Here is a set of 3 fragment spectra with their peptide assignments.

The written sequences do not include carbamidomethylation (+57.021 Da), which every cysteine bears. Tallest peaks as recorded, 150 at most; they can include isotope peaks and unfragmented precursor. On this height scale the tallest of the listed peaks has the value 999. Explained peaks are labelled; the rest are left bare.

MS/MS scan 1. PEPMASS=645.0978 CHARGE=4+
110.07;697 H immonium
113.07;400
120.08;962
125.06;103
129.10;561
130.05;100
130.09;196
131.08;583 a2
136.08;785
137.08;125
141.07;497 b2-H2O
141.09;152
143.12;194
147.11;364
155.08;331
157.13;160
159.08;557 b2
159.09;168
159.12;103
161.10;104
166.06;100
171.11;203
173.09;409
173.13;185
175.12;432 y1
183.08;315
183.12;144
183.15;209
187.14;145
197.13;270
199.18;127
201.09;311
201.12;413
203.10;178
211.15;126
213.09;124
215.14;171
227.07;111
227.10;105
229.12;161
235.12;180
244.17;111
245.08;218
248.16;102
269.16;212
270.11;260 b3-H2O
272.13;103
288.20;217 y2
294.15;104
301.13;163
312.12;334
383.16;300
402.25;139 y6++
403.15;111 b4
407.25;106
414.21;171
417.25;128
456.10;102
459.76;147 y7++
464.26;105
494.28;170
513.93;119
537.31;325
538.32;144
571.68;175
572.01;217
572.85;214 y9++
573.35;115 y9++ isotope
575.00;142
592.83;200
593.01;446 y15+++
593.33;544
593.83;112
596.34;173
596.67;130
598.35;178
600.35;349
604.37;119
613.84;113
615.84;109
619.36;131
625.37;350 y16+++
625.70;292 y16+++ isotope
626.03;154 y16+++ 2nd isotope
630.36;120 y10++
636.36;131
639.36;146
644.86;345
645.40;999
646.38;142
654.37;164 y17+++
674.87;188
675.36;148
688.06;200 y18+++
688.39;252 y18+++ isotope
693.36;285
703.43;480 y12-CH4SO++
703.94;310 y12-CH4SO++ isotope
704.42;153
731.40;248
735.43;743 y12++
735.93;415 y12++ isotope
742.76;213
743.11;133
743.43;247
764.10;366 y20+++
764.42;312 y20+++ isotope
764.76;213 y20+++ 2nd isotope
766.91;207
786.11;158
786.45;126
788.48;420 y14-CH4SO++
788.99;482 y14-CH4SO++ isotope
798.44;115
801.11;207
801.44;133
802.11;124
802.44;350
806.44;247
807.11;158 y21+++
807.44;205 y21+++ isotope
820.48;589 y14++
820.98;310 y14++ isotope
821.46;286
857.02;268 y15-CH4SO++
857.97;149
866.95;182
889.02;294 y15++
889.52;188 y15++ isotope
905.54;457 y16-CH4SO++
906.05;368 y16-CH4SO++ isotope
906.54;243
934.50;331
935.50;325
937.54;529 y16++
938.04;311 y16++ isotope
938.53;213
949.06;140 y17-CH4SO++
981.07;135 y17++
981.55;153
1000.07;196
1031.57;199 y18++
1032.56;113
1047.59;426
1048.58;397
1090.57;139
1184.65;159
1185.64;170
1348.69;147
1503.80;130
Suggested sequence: GTEDITSPHGIPLDLLDRVM(ox)IIR - very strong
Precursor error: -0.4 ppm
Cleavages seen: 15 of 22

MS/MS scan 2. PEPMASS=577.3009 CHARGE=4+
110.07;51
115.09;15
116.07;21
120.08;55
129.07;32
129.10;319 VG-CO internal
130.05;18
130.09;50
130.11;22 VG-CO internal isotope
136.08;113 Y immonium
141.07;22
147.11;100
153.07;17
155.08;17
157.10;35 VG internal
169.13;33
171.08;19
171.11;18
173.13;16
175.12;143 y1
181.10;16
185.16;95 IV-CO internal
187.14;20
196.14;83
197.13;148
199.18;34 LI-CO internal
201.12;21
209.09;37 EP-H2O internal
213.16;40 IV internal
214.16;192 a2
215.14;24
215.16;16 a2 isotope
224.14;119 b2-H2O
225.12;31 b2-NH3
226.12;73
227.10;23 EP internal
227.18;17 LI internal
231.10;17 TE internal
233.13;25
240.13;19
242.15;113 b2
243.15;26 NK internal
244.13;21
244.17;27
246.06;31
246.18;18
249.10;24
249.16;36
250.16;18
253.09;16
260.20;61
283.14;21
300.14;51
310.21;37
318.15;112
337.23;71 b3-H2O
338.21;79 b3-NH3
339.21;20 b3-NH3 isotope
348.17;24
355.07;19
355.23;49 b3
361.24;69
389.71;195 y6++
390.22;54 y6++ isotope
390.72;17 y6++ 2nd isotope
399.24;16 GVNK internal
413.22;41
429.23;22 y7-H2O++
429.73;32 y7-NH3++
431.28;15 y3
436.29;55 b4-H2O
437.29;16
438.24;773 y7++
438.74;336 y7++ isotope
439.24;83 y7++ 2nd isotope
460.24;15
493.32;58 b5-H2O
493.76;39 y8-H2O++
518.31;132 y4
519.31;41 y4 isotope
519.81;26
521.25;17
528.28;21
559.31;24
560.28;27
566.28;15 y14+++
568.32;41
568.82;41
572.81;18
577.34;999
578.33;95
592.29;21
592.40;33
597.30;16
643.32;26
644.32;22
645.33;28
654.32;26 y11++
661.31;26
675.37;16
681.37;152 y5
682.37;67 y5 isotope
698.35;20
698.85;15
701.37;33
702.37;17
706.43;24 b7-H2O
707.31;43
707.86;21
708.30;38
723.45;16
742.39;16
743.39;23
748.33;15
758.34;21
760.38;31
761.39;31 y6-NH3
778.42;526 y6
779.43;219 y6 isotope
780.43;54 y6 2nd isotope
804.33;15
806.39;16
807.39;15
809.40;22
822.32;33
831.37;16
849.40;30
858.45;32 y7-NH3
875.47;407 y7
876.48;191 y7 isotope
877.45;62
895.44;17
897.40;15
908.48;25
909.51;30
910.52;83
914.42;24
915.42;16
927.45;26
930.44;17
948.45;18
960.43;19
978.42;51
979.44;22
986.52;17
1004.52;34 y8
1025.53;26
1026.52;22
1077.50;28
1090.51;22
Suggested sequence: QLIVGVNKM(ox)DSTEPPYSQKR - strong
Precursor error: +0.4 ppm
Cleavages seen: 11 of 19

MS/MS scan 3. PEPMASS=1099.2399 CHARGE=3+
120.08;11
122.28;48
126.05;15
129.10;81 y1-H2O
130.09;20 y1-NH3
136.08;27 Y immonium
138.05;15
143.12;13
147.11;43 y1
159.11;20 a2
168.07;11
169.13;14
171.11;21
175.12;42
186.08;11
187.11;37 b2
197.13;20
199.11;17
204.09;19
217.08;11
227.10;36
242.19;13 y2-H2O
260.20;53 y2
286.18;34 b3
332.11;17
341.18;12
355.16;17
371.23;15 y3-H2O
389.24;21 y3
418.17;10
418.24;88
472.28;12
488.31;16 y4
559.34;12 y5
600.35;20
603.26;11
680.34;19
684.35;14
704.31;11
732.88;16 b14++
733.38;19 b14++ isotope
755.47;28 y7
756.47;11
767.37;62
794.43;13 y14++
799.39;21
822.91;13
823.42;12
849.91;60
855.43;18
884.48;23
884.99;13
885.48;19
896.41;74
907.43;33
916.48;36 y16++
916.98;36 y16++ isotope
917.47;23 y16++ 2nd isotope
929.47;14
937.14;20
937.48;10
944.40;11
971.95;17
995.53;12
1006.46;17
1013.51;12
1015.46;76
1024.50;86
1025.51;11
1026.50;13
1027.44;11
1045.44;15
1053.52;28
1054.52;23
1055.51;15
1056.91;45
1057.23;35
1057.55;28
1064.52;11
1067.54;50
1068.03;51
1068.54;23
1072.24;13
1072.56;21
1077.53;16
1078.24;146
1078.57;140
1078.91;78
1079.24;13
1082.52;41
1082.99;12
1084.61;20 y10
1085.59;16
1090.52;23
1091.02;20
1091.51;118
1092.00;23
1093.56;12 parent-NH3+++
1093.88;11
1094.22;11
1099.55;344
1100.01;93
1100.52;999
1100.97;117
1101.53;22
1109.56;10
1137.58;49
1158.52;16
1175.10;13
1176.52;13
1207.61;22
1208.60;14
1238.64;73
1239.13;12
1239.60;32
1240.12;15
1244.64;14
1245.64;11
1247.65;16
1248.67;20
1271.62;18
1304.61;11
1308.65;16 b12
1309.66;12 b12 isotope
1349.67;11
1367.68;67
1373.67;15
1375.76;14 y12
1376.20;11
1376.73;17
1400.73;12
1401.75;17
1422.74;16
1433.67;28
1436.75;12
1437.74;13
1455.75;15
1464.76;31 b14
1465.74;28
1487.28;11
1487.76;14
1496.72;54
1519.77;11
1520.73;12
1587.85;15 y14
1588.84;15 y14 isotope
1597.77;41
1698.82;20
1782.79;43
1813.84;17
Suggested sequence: SVVLM(ox)SHLGRPDGVPM(ox)PDKYSLEPVAVELK - strong
Precursor error: -0.4 ppm
Cleavages seen: 13 of 29

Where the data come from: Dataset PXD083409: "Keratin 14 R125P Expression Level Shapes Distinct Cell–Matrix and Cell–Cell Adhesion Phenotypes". Species of origin: Homo sapiens. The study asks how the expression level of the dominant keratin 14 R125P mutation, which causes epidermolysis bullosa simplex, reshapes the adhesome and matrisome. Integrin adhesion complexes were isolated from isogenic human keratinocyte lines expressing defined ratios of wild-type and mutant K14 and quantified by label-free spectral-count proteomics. Recorded for this sample: material: integrin adhesion complexes from keratinocytes; time: 72 h culture; extract: DTBP-crosslinked integrin adhesion complex isolation, in-gel trypsin digestion. Digestion was done with trypsin. The instrument in this experiment was Q Exactive HF.